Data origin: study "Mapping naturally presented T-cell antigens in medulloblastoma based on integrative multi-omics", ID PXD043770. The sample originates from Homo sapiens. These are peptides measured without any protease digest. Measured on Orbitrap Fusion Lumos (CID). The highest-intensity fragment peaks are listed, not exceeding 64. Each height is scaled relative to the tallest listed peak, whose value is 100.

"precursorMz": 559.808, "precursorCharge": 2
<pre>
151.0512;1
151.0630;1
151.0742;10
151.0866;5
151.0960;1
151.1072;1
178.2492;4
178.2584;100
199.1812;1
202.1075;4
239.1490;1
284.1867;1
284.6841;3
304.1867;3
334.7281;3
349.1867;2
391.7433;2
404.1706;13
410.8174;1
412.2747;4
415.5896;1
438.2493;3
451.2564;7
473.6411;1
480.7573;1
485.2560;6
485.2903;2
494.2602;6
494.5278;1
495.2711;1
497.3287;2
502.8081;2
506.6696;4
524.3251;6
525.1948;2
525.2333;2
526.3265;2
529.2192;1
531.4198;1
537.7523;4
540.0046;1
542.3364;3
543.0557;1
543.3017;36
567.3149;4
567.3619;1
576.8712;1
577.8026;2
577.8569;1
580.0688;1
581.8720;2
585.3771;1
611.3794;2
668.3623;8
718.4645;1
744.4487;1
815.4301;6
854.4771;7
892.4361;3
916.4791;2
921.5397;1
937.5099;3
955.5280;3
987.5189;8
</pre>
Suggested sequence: ILPDQTFTAL (confidence 90%)
Molecular formula: C52H83N11O16; Bonds covered: 6 of 9; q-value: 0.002; Protein match: Brefeldin A-inhibited guanine nucleotide-exchange protein 3 (ARFGEF3, Q5TH69); Position in protein: 2129-2138; Order not fixed by the main ion series: P3-Q5
Fragment annotation: 199.18: a2, 304.19: y3, 451.26: y4, 567.31: b5, 668.36: b6, 815.43: b7, 892.44: y8, 916.48: b8, 987.52: b9